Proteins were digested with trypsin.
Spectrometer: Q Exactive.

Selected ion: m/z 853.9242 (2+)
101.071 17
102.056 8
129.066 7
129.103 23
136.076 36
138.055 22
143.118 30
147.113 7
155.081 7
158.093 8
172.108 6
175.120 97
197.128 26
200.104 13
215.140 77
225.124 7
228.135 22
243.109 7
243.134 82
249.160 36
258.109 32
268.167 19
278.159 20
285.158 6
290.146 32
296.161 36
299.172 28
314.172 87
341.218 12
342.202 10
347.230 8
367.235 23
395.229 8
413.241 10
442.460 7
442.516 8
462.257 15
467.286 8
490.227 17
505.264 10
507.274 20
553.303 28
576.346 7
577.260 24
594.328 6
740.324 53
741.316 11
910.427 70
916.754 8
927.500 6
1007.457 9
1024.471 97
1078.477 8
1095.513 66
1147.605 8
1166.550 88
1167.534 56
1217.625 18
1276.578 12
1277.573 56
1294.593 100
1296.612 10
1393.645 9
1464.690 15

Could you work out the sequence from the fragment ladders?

Since the precursor at m/z 853.9242 has charge 2+, its neutral mass is 1705.834 Da.

Stepping through the y ions from the C-terminus, beginning from water plus a proton (19.018):
y1 175.120: +156.102 = R
y2 290.146: +115.026 = D
y4 490.227: +200.081 = a gap that fits A + E (order open)
y5 577.260: +87.033 = S
y6 740.324: +163.064 = Y
y8 910.427: +170.103 = a gap that fits A + V, or G + L/I (order open)
y9 1024.471: +114.044 = N
y10 1095.513: +71.042 = A
y11 1166.550: +71.037 = A
y12 1294.593: +128.043 = Q
Taking the last y ion from MH+ leaves 412.25 = an open gap

b ladder as read from the N-terminus, with a proton (1.007) as the base:
b2 243.134: +242.127 = a gap that fits E + L/I, or K + N (order open)
b3 314.172: +71.038 = A
b4 413.241: +99.069 = V
b(n) 1217.625: +804.384 = an open gap

Putting the steps together: [242.127]AVQAAN[170.103]YS[200.081]DR. This is not a full sequence.

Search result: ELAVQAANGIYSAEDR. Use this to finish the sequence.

Gap 242.127 -> EL (242.127)
Gap 170.103 -> GI (170.106)
Gap 200.081 -> AE (200.080)
Whole peptide: calculated 1705.827 Da, measured 1705.834.

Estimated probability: 0.99
Peak annotations: 1294.593 -> y12+ | 175.120 -> y1+ | 1024.471 -> y9+ | 1166.550 -> y11+ | 314.172 -> b3+ | 243.134 -> b2+ | 215.140 -> a2+ | 910.427 -> y8+ | 1095.513 -> y10+ | 1277.573 -> y12-NH3+ | 740.324 -> y6+ | 136.076 -> Y immonium | 296.161 -> b3-H2O+ | 290.146 -> y2+ | 299.172 -> internal AVQ | 577.260 -> y5+ | 228.135 -> internal VQ | 1217.625 -> b12+ | 490.227 -> y4+ | 101.071 -> Q immonium | 200.104 -> internal QA | 1276.578 -> y12-H2O+ | 413.241 -> b4+ | 1007.457 -> y9-NH3+ | 1078.477 -> y10-NH3+ | 395.229 -> b4-H2O+ | 102.056 -> a1+ | 158.093 -> y1-NH3+ | 243.109 -> internal ANG | 225.124 -> b2-H2O+ | 285.158 -> internal NGI | 594.328 -> b6-H2O+ | 172.108 -> internal QA-CO